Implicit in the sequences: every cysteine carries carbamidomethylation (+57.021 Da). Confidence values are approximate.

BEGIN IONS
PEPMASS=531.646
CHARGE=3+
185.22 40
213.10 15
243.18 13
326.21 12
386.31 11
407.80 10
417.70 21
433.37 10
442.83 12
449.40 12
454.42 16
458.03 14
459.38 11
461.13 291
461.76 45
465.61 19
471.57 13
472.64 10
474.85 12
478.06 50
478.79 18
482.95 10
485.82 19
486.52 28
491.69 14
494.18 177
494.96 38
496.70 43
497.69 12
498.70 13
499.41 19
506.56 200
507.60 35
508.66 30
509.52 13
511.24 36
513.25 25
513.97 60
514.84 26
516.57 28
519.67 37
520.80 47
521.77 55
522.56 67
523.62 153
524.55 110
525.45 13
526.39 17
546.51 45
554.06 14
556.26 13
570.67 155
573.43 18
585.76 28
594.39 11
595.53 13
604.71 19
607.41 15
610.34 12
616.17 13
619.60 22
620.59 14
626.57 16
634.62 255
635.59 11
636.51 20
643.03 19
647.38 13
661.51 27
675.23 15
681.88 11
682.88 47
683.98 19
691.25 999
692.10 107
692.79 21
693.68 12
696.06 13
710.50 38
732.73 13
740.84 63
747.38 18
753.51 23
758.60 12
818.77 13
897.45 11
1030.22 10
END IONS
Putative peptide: LVLQKPRPDGSQVR
ID confidence: 99%
Runners-up: -
Intensity explained: 51%; Bonds covered: 5 of 13; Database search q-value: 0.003; Protein match: Single-stranded DNA binding protein Ssb-like OB fold domain-containing protein (SELMODRAFT_159151, D8RNU9); Position in protein: 34-47
Marked peaks: 185.22 (a2), 461.13 (y12+++), 494.18 (y13+++), 506.56 (y9++), 570.67 (y10++), 634.62 (y11++), 691.25 (y12++)

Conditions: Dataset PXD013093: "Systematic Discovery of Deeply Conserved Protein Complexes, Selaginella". Sample from Selaginella moellendorffii. Experimental condition: run type: fraction series; material: green tissue; extract: native protein extract, size exclusion chromatography; fraction: SEC fraction 33. The digest was prepared with trypsin. The peptides were measured on Orbitrap Fusion Lumos. Expect fragment mass errors of up to 0.5 m/z.